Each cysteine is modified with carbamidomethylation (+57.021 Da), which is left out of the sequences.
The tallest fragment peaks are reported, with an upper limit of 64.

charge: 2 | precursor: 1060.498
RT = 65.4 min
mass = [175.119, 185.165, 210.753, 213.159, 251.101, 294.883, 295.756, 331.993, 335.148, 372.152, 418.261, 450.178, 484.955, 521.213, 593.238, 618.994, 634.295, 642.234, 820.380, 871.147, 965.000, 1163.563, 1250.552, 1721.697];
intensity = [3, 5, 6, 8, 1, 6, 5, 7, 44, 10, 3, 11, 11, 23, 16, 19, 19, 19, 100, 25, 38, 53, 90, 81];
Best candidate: VLAGQDTWSNEVWLADCR
ID confidence: probable, 90%
Alternatives: none
PTMs: only the fixed ones | Molecular formula: C92H138N26O30S | Monoisotopic mass: 2118.9793 Da | Backbone bonds with an ion: 7 of 17 | Protein: Coatomer subunit beta (CHLRE_04g217921v5, A0A2K3DTG4) | Residues: 630-647 | Protein's organism: Chlamydomonas reinhardtii | Precursor neutral mass: 2118.981 Da | Stretches of unproven order: V1-L2, A3-V12
Ions assigned:
- y1, 175.119
- a2, 185.165
- b2, 213.159
- y2, 335.148
- internal-AGQD, 372.152
- y3, 450.178
- y4, 521.213
- y5, 634.295
- y6, 820.380

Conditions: The sample was sourced from Chlamydomonas reinhardtii. Conditions of this sample: material: cells, membrane-enriched pellet; treatment: control (UV-B blocked); time: 16 h; medium: High Salt Medium. Digestion was done with trypsin. Spectra were acquired on Q Exactive HF.